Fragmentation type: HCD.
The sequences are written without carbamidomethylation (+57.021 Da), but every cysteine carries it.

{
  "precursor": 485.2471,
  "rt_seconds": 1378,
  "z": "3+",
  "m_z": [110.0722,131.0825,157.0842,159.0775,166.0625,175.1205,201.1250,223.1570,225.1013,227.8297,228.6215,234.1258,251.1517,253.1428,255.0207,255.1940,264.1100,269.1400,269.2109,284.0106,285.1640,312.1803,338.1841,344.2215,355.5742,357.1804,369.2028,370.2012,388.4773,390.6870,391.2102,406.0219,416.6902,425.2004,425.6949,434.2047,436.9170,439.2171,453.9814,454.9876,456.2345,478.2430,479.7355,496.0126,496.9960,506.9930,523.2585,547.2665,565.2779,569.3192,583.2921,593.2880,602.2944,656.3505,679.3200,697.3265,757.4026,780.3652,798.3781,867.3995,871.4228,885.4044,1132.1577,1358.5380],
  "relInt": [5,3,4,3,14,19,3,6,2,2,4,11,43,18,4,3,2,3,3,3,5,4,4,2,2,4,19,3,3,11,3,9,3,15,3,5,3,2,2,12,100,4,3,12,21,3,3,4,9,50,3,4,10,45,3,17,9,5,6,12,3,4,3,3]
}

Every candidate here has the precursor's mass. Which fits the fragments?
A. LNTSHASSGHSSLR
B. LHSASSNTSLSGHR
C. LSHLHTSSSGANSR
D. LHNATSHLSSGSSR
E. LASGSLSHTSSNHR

LHSASSNTSLSGHR, option B. Series b and y, matched ions: 3 for A, 18 for B, 3 for C, 4 for D and 2 for E.

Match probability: 0.99
Fragment annotation:
456.2345	y4
569.3192	y5
656.3505	y6
251.1517	b2
369.2028	y3
175.1205	y1
697.3265	b7
867.3995	b9-H2O
390.6870	b8-H2O 2+
602.2944	y12 2+
565.2779	b6-H2O
757.4026	y7
798.3781	b8
223.1570	a2
285.1640	y5 2+
780.3652	b8-H2O
110.0722	imm(H)
434.2047	b9-H2O 2+
593.2880	y12-H2O 2+
885.4044	b9
338.1841	b3
228.6215	y4 2+
478.2430	b5-H2O
312.1803	y2
679.3200	b7-H2O
201.1250	internal-SL
479.7355	y9 2+
523.2585	y10 2+
391.2102	b4-H2O
370.2012	y7-H2O 2+
159.0775	internal-SA
131.0825	internal-SA-CO
583.2921	b6
225.1013	internal-HS